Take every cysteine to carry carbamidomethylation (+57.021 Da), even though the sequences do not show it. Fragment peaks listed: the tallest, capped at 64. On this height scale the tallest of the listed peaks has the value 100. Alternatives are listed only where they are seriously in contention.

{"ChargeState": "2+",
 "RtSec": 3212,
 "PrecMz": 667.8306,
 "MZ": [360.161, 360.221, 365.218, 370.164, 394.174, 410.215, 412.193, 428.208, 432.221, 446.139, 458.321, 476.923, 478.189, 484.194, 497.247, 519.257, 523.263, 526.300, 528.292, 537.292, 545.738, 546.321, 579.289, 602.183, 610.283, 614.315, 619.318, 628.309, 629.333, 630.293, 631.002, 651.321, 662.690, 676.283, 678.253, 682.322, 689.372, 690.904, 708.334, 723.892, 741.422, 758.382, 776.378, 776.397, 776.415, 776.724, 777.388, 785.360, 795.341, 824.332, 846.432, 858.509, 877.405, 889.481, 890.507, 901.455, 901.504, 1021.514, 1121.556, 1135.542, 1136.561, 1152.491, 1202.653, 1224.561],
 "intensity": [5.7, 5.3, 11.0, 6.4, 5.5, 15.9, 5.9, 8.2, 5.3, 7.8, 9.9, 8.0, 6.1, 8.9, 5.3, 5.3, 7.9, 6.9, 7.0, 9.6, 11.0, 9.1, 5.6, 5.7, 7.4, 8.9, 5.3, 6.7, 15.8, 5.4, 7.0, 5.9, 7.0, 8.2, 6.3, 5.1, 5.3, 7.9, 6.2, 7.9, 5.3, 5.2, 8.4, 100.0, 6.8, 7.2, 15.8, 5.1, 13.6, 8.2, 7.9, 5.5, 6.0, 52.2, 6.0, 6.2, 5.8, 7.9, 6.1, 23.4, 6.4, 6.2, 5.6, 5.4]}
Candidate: AGADMIFTYFAK
Probability correct: 99%
Also possible: -
Chemical formula: C63H91N13O17S; Explained intensity: 35%
Peak annotations:
int DMI	360.161
y3	365.218
y4	528.292
y5	629.333
y6-H2O	758.382
y6	776.397
y7	889.481
y9	1135.542

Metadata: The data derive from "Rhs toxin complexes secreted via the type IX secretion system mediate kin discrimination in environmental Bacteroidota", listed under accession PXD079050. Organism: Chryseobacterium nematophagum. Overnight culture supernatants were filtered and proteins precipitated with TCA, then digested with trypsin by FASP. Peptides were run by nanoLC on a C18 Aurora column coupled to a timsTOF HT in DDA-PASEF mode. The sample: material: culture supernatant (secreted proteins); time: overnight culture; extract: TCA precipitation. Enzyme: trypsin. The data come from timsTOF HT.